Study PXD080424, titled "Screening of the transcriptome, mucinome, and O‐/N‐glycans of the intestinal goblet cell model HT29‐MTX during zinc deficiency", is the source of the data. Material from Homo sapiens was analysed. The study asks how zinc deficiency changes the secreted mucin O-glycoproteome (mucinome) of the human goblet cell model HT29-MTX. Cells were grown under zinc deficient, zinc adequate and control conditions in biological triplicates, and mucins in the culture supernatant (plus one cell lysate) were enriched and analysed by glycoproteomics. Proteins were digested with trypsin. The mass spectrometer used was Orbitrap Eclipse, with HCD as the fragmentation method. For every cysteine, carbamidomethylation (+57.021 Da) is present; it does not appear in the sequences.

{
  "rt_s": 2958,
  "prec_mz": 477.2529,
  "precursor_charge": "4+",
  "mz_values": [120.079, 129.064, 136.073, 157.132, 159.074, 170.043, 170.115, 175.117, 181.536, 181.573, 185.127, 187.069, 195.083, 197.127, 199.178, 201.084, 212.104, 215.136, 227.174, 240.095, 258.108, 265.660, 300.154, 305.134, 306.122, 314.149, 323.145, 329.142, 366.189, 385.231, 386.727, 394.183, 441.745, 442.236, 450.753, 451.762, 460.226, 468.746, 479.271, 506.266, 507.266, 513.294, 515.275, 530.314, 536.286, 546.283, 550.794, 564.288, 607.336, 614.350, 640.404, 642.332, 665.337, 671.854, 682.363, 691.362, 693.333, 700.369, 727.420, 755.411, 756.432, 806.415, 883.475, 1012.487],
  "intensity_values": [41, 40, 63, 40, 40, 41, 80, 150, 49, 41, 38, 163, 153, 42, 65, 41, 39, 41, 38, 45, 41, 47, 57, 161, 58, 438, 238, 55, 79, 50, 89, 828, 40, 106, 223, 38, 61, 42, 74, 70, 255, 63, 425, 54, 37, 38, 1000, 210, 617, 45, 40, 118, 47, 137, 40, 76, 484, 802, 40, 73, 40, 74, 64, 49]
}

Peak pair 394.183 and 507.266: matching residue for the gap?
The gap amounts to 113.083; the matching residue is leucine or isoleucine (L/I) at residue mass 113.084.

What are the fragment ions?
157.132 = internal-AL-28; 159.074 = internal-GE-28; 175.117 = y1; 185.127 = internal-AL; 187.069 = internal-GE; 258.108 = internal-EQ; 265.660 = y4^2; 300.154 = internal-LGE; 305.134 = b3-18; 306.122 = b3-17; 323.145 = b3; 329.142 = internal-AEQ; 366.189 = a4; 385.231 = y3-17; 386.727 = y6^2; 394.183 = b4; 441.745 = y7-18^2; 442.236 = y7-17^2; 450.753 = y7^2; 479.271 = a5; 506.266 = y8-18^2; 507.266 = b5; 513.294 = y4-17; 515.275 = y8^2; 530.314 = y4; 546.283 = b6-18; 550.794 = y9^2; 564.288 = b6; 607.336 = y10^2; 642.332 = y5-17; 665.337 = a7; 671.854 = y11^2; 691.362 = y12-18^2; 693.333 = b7; 700.369 = y12^2; 755.411 = y6-17; 806.415 = b8; 883.475 = y7-17

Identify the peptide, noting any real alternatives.
1) HGQALGELAEQLEQARR, 0.99

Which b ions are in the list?
b3, b4, b5, b6, b7 and b8.

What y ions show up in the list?
y1, y4, y6, y7, y8, y9, y10, y11 and y12.

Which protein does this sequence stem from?
Myosin-14 (MYH14, Q7Z406), residues 1218 to 1234.

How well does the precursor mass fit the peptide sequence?
The theoretical m/z is 477.2527, which gives an error of +0.4 ppm.